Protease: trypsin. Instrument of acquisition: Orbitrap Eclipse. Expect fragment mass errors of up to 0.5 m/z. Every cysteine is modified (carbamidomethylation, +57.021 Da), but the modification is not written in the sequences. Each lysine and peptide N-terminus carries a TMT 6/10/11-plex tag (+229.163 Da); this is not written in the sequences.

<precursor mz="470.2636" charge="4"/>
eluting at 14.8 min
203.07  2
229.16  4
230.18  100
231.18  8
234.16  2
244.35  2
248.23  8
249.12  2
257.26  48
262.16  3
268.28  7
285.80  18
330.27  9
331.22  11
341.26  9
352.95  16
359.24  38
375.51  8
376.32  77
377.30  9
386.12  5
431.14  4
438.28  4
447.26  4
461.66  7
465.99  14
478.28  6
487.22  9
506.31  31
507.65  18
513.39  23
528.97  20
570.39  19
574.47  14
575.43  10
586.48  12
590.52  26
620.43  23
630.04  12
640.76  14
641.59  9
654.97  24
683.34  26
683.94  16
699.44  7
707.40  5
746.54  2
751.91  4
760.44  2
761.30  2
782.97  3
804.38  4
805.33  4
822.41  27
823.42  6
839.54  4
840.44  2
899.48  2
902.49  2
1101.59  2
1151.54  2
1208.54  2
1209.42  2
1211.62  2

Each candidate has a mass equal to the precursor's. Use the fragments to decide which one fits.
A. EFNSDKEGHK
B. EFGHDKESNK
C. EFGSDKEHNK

A, that is, EFNSDKEGHK.

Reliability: almost certain, 99%
Fragment assignments: y_2^2 at 257.26; y_3^2 at 285.80; a_1 at 331.22; y_5^3 at 352.95; b_1 at 359.24; y_1 at 376.32; y_1+i at 377.30; precursor-18^4 at 465.99; a_2 at 478.28; b_2 at 506.31; y_9^3 at 507.65; y_2 at 513.39; y_5^2 at 528.97; y_3 at 570.39; y_6^2 at 586.48; b_6^2 at 590.52; b_3 at 620.43; y_7^2 at 630.04; b_7^2 at 654.97; b_8^2 at 683.34; y_4 at 699.44; b_4 at 707.40; y_9^2 at 760.44; b_5-18 at 804.38; b_5 at 822.41; b_5+i at 823.42